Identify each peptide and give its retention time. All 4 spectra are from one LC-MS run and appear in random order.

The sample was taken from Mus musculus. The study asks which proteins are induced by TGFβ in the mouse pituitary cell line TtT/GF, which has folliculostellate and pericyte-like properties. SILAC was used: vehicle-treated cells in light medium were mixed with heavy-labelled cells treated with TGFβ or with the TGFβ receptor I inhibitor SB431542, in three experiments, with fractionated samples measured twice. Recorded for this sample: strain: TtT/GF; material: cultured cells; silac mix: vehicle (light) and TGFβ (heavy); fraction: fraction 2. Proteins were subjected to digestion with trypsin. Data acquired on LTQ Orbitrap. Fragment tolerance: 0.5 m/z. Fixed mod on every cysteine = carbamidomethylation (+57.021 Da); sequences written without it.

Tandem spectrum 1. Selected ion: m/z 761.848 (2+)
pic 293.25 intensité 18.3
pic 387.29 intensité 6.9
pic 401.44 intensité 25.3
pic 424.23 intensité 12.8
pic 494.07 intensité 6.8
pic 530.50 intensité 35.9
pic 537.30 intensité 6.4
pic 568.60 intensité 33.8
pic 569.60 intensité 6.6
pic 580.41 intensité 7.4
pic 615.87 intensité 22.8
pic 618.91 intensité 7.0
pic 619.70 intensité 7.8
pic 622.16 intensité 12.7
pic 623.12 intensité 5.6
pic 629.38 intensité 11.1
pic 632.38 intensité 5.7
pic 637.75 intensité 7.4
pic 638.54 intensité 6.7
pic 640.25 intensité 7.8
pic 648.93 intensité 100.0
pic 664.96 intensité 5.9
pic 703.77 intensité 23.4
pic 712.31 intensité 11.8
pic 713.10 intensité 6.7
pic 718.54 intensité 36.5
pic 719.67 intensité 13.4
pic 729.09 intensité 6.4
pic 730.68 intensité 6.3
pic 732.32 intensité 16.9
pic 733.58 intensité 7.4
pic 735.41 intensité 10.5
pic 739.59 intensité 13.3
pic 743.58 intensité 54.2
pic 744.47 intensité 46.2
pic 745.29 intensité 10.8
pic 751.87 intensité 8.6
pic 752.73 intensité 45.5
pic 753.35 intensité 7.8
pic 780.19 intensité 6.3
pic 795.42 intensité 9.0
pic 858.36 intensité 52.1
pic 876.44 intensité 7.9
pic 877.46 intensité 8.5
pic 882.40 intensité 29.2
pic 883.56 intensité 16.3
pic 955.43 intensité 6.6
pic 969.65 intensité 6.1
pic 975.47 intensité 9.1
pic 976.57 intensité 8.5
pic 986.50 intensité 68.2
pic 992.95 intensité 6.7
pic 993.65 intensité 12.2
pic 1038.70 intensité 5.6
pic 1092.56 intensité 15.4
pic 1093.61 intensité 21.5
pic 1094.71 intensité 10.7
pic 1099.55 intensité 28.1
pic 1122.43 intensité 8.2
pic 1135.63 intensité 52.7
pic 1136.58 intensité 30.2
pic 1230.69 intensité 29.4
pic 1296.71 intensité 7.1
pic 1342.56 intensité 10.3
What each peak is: 401.44 is y3 +GYR[Label:13C(6)], 530.50 is y4 +E, 629.38 is y5 +V, 743.58 is y6 +N, 858.36 is y7 +D, 986.50 is y8 +Q, 494.07 is y8++, 1099.55 is y9 +L, 1230.69 is y10 +M, 615.87 is y10++, 293.25 is b2 +YE, 424.23 is b3 +M, 537.30 is b4 +L, 993.65 is b8, 1122.43 is b9 +E, 1342.56 is b11 +GY, 969.65 is y8-NH3, 876.44 is b7-H2O, 877.46 is b7-NH3, 975.47 is b8-H2O, 752.73 is precursor-H2O++
Suggested sequence: YEMLQDNVEGYR[Label:13C(6)], high
tR = 47.9 min

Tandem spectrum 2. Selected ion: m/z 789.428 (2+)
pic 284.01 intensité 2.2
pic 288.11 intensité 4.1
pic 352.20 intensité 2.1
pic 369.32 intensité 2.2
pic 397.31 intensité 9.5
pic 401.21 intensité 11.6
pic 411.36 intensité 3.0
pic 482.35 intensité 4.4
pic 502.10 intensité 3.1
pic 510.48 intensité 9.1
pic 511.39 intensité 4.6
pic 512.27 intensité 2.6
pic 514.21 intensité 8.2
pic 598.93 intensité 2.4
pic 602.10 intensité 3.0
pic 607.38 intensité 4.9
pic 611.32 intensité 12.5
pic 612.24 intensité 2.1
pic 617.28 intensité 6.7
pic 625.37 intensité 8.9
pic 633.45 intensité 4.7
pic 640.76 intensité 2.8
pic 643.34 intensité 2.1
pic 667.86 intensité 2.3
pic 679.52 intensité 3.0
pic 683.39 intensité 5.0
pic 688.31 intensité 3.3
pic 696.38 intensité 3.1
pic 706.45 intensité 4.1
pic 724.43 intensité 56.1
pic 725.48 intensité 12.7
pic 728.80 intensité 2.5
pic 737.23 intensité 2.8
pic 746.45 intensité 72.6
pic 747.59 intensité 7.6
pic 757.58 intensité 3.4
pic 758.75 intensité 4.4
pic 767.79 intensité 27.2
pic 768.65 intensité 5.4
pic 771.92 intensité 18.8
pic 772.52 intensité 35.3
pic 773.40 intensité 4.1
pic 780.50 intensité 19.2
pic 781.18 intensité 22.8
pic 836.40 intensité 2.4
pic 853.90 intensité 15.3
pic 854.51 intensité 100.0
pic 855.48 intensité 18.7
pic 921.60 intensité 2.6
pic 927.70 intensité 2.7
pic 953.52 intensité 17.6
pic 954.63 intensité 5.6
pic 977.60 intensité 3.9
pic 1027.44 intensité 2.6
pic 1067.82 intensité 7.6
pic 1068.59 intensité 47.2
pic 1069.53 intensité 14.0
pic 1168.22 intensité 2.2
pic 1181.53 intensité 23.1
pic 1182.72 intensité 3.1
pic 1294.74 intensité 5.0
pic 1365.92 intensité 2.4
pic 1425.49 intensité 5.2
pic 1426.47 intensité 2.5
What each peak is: 757.58 is y6, 854.51 is y7 +P, 953.52 is y8 +V, 1068.59 is y9 +D, 1181.53 is y10 +L, 1294.74 is y11 +L, 1365.92 is y12 +A, 683.39 is y12++, 397.31 is b4, 510.48 is b5 +L, 625.37 is b6 +D, 724.43 is b7 +V, 836.40 is y7-H2O, 607.38 is b6-H2O, 706.45 is b7-H2O, 369.32 is a4, 482.35 is a5, 780.50 is precursor-H2O++, 725.48 is b7 isotope, 855.48 is y7 isotope, 954.63 is y8 isotope, 1069.53 is y9 isotope, 1182.72 is y10 isotope
Suggested sequence: VLALLDVPDMTQEK[Label:13C(6)], high
tR = 79.4 min

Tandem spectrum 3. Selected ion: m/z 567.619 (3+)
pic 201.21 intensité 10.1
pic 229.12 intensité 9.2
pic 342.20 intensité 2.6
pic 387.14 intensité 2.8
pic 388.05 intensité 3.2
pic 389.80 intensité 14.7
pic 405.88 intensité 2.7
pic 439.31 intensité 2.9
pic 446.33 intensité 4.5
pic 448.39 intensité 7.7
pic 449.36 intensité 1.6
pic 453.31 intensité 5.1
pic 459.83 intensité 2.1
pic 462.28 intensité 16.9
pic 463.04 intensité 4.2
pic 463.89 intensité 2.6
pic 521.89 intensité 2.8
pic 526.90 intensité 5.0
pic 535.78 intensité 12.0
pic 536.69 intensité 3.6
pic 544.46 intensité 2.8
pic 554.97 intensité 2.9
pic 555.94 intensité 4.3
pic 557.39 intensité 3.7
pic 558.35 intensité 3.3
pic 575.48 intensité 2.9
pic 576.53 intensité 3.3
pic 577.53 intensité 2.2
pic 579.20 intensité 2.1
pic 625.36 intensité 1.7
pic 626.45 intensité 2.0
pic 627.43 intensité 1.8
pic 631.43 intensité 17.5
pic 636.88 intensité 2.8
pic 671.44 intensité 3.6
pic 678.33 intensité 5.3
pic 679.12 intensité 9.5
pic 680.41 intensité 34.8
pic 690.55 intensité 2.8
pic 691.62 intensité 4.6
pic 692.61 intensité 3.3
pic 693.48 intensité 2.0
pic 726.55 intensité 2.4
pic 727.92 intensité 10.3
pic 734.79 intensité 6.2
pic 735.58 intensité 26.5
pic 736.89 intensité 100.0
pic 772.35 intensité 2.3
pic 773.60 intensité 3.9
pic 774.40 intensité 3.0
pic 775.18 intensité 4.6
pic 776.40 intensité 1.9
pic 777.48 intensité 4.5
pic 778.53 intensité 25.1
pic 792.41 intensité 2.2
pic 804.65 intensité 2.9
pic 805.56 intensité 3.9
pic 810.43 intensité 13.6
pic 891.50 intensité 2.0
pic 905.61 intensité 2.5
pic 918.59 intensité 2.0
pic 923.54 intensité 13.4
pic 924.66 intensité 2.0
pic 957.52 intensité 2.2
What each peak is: 544.46 is y4, 631.43 is y5 +S, 778.53 is y6 +F, 389.80 is y6++, 891.50 is y7 +L, 446.33 is y7++, 680.41 is y11++, 736.89 is y12++ +I, 229.12 is b2 +DL, 342.20 is b3 +I, 810.43 is b7, 405.88 is b7++, 923.54 is b8 +L, 462.28 is b8++, 535.78 is b9++ +F, 727.92 is y12-H2O++, 792.41 is b7-H2O, 201.21 is a2, 924.66 is b8 isotope
Suggested sequence: DLISHDELFSDIYK[Label:13C(6)], high
tR = 75.4 min

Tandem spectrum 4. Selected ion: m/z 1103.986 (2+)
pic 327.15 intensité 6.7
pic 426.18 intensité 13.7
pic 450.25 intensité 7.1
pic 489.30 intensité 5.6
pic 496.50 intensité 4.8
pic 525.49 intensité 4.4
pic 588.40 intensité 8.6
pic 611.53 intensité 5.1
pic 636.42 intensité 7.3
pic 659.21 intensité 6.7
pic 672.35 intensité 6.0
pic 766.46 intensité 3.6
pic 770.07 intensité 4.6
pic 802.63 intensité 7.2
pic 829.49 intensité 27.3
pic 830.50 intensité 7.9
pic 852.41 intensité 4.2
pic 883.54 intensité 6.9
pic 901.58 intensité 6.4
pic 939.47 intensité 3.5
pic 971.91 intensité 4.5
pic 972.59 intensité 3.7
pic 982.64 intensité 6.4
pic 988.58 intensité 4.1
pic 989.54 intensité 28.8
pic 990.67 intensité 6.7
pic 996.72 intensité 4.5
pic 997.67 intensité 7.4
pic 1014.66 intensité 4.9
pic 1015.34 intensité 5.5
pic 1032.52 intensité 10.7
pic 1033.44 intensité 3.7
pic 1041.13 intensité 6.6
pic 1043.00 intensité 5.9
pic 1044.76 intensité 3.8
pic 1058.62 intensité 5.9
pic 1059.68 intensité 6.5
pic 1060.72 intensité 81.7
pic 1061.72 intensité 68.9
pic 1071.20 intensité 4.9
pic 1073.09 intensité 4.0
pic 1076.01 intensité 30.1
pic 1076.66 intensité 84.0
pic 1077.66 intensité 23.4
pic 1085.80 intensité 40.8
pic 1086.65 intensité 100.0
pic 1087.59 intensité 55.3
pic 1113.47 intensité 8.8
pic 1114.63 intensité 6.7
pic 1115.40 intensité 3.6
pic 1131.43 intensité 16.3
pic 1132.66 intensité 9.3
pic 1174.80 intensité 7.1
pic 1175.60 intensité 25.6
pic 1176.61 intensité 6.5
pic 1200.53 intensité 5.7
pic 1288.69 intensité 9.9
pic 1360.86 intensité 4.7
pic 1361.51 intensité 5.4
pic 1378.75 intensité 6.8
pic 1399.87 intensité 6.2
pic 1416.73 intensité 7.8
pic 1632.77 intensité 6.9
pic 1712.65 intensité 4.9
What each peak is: 496.50 is y4, 611.53 is y5 +D, 829.49 is y7 +SM, 989.54 is y8 +C, 1076.66 is y9 +S, 1175.60 is y10 +V, 588.40 is y10++, 1288.69 is y11 +L, 1416.73 is y12 +Q, 1632.77 is y14 +SE, 1032.52 is b9, 1131.43 is b10 +V, 1378.75 is b12 +SC, 1058.62 is y9-H2O, 901.58 is b8-H2O, 1014.66 is b9-H2O, 1113.47 is b10-H2O, 830.50 is y7 isotope, 990.67 is y8 isotope, 1033.44 is b9 isotope, 1077.66 is y9 isotope, 1176.61 is y10 isotope
Suggested sequence: MTVNESEQLVSCSMDDTVR[Label:13C(6)], high
tR = 64.4 min